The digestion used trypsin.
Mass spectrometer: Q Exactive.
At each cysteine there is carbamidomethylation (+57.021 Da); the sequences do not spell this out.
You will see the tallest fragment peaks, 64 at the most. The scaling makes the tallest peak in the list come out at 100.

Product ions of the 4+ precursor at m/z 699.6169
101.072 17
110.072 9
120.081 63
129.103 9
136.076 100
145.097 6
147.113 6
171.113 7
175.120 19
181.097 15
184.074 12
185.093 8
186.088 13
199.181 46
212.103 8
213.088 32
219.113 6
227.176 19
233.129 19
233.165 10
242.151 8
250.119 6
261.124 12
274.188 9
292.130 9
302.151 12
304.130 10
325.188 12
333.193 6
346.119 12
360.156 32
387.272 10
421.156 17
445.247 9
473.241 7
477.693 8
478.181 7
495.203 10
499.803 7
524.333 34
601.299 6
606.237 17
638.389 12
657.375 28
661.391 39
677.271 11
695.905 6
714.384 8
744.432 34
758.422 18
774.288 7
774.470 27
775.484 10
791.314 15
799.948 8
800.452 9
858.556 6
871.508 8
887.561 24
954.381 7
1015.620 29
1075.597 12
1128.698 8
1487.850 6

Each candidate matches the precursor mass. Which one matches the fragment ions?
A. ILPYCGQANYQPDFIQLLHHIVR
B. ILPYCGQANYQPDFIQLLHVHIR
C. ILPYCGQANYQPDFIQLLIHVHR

Option A, ILPYCGQANYQPDFIQLLHHIVR.

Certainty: 99%
Annotated peaks:
* 101.072 = imm. Q
* 110.072 = imm. H
* 120.081 = imm. F
* 136.076 = imm. Y
* 175.120 = y1
* 185.093 = internal PD-CO
* 186.088 = internal GQ
* 199.181 = a2
* 213.088 = internal PD
* 227.176 = b2
* 233.129 = internal PY-CO
* 242.151 = internal IQ
* 261.124 = internal PY
* 274.188 = y2
* 292.130 = internal YQ
* 346.119 = internal CGQ
* 360.156 = internal PDF
* 387.272 = y3
* 421.156 = internal PYC
* 473.241 = internal PDFI
* 499.803 = y8-NH3 2+
* 524.333 = y4
* 601.299 = internal PDFIQ
* 606.237 = internal PYCGQ
* 638.389 = y10 2+
* 661.391 = y5
* 677.271 = internal PYCGQA
* 695.905 = y11 2+
* 714.384 = internal PDFIQL
* 744.432 = y12 2+
* 774.470 = y6
* 799.948 = y13-NH3 2+
* 800.452 = y13-NH3 2+ isotope
* 887.561 = y7
* 1015.620 = y8
* 1128.698 = y9
* 1487.850 = y12